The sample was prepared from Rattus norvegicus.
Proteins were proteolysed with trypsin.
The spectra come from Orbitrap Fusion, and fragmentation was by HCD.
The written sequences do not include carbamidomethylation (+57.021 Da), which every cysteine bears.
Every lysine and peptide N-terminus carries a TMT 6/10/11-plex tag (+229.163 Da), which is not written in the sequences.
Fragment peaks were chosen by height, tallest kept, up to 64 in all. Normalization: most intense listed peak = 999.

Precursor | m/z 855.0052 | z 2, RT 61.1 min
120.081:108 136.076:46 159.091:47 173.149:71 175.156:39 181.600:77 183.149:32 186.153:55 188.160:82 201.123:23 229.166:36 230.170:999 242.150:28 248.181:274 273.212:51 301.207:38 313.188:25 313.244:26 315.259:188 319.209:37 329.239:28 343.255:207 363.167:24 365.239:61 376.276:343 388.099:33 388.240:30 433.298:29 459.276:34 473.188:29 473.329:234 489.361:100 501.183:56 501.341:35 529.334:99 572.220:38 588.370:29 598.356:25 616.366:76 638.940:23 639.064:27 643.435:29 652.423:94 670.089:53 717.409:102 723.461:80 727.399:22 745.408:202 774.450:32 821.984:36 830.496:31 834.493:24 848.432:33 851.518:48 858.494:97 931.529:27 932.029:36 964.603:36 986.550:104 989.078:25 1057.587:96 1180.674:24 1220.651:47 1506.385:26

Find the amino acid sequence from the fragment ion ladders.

Precursor m/z 855.0052, charge 2+, neutral mass 1707.996 Da.

Take water plus a proton (19.018) as the start and read the y series from the C-terminus:
y1 376.276: +357.258 = K(+229.16)
y2 489.361: +113.085 = L/I
y3 652.423: +163.062 = Y
y4 723.461: +71.038 = A
y5 851.518: +128.057 = Q
y6 964.603: +113.085 = L/I
y8 1180.674: +216.071 = tentatively D + T, or E + S, order unknown
Last y ion to whole peptide (MH+): 528.33 = tentatively L/I + W, after taking off the terminal +229.16, order unknown

The b-ion series, read from the N-terminus, with a start of 1.007 (one proton):
b1 343.255: +342.248 = L/I with the terminal +229.16
b2 529.334: +186.079 = W
b3 616.366: +87.032 = S
b4 745.408: +129.042 = E
b5 858.494: +113.086 = L/I
b6 986.550: +128.056 = Q
b7 1057.587: +71.037 = A
b8 1220.651: +163.064 = Y
From the end of the b ladder to the whole peptide (MH+, less water): 470.34 = tentatively K(+229.16) + L/I, order unknown

We match the spectrum to IWSELQAYIK, calculated mass 1707.997 Da. Telling L from I takes more than these masses.

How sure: 0.99
Explained peaks: 376.276 = y(1), 489.361 = y(2), 652.423 = y(3), 723.461 = y(4), 851.518 = y(5), 964.603 = y(6), 1180.674 = y(8), 343.255 = b(1), 529.334 = b(2), 616.366 = b(3), 745.408 = b(4), 858.494 = b(5), 986.550 = b(6), 1057.587 = b(7), 1220.651 = b(8), 834.493 = y(5)-NH3, 598.356 = b(3)-H2O, 727.399 = b(4)-H2O, 315.259 = a(1), 501.341 = a(2), 588.370 = a(3), 717.409 = a(4), 830.496 = a(5), 242.150 = internal LQ, 313.188 = internal LQA, 363.167 = internal QAY, 136.076 = imm. Y, 159.091 = imm. W, 230.170 = intact tag